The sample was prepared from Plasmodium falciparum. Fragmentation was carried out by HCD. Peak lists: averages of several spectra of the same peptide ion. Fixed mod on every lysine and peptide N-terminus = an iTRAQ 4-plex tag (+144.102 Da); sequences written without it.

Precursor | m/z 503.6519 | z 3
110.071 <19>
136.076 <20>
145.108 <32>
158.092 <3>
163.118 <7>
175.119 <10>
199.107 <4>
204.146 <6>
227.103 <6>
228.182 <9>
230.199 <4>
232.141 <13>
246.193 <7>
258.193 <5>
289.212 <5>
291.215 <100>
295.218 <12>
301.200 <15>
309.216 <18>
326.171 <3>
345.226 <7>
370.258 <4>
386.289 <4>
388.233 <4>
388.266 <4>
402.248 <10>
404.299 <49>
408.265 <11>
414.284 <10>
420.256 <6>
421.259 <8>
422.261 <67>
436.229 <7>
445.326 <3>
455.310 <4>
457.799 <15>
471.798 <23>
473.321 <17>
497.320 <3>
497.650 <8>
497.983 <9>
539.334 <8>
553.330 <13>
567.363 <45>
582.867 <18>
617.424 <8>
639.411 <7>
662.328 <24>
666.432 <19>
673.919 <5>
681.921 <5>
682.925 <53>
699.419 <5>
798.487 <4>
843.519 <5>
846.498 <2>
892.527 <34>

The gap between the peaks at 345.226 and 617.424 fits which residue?
A difference of 272.198 is observed; it matches lysine (K) with an iTRAQ 4-plex tag, residue mass 272.197.

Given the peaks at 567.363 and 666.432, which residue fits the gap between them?
The gap equals 99.069 and corresponds to valine (V), which has a residue mass of 99.068.

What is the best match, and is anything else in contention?
SIKPEVYLK, confident

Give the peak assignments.
136.076 = immonium Y; 145.108 = intact tag; 199.107 = PE-CO internal; 204.146 = a1; 227.103 = PE internal; 232.141 = b1; 291.215 = y1; 309.216 = b3++; 326.171 = PEV internal; 345.226 = b2; 370.258 = KP internal; 386.289 = y2-H2O; 404.299 = y2; 422.261 = b5++; 471.798 = b6++; 497.650 = parent-H2O+++; 497.983 = parent-H2O+++ isotope; 553.330 = b7++; 567.363 = y3; 582.867 = y7++; 617.424 = b3; 639.411 = y8++; 666.432 = y4; 843.519 = b5; 892.527 = y6

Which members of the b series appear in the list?
b1, b2, b3, b5, b6 and b7.

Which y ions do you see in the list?
y1, y2, y3, y4, y6, y7 and y8.